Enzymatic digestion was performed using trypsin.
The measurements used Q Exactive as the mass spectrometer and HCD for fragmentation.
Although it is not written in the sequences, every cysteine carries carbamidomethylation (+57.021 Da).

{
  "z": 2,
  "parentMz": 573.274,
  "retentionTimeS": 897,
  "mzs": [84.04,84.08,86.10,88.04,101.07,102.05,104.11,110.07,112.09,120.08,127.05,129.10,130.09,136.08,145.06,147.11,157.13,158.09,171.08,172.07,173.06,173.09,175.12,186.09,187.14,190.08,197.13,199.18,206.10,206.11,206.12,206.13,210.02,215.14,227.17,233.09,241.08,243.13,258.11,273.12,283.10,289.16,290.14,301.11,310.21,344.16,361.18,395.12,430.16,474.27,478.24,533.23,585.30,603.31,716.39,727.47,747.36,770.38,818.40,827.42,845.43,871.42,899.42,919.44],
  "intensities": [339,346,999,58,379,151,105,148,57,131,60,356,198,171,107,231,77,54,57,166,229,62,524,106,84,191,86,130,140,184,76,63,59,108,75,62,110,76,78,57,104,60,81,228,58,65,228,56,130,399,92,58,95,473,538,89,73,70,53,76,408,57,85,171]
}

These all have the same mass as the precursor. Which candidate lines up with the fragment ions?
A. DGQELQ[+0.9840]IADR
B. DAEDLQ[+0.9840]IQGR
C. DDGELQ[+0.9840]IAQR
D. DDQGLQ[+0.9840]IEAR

A, namely DGQELQ[+0.9840]IADR. Count of matched b and y ions: 10 for A, 1 for B, 1 for C and 1 for D.

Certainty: confident
Assignments: imm. L/I = 86.10, y6 = 716.39, y1 = 175.12, y5 = 603.31, y7 = 845.43, y4 = 474.27, imm. Q = 101.07, imm. E-H2O = 84.04, b2 = 173.06, y3 = 361.18, b3 = 301.11, imm. E = 102.05, b4 = 430.16, int EL-CO = 215.14, a2 = 145.06, int GQ = 186.09, b3-H2O = 283.10, y5-H2O = 585.30, y8-H2O++ = 478.24, y2 = 290.14, int QE = 258.11, int EL = 243.13, y7-H2O = 827.42, y3-NH3 = 344.16, a1 = 88.04, imm. R-NH3 = 112.09, a3 = 273.12, y1-NH3 = 158.09